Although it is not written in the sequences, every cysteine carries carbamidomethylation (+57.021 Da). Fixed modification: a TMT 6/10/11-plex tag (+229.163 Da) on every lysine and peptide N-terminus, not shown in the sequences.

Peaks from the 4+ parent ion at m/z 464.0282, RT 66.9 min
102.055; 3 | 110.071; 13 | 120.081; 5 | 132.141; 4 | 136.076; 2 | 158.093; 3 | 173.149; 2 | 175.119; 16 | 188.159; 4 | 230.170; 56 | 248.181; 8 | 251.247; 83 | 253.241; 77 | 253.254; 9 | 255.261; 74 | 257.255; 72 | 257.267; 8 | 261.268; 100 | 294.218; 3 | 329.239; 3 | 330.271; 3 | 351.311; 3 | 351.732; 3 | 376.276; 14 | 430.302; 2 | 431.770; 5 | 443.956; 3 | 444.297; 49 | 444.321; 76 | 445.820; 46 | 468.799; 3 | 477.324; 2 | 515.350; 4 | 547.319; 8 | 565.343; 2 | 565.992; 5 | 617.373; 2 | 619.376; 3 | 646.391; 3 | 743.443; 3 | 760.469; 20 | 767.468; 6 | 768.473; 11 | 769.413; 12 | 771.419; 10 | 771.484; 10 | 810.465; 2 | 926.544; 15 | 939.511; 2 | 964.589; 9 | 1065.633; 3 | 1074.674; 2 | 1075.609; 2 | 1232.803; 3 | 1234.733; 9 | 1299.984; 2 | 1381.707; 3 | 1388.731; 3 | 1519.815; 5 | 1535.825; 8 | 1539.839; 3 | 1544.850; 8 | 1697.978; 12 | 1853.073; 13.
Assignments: 102.055 (E immonium); 120.081 (F immonium); 158.093 (y1-NH3); 175.119 (y1); 230.170 (cleaved tag); 294.218 (b1++); 515.350 (y2-NH3); 547.319 (b5++); 646.391 (y3-NH3); 743.443 (y4-NH3); 760.469 (y4); 964.589 (b4)
First choice: KFTEEPMKR [good, 90%]
Precursor error: -0.7 ppm
Share of listed intensity explained: 14%
Backbone bonds with an ion: 4 of 8
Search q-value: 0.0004
Stretches of unproven order: F2-E4, P6-K8

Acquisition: Material from Mytilus galloprovincialis was analysed. The sample: run type: fraction series; material: gills; mixed conditions: control, solvent control (acetone) and TDCPP 10 µg/L at 7 and 28 days; extract: high pH reversed-phase peptide fraction; fraction: fraction 7. The protein sample was treated with trypsin for digestion. The measurements were made on LTQ Orbitrap Elite.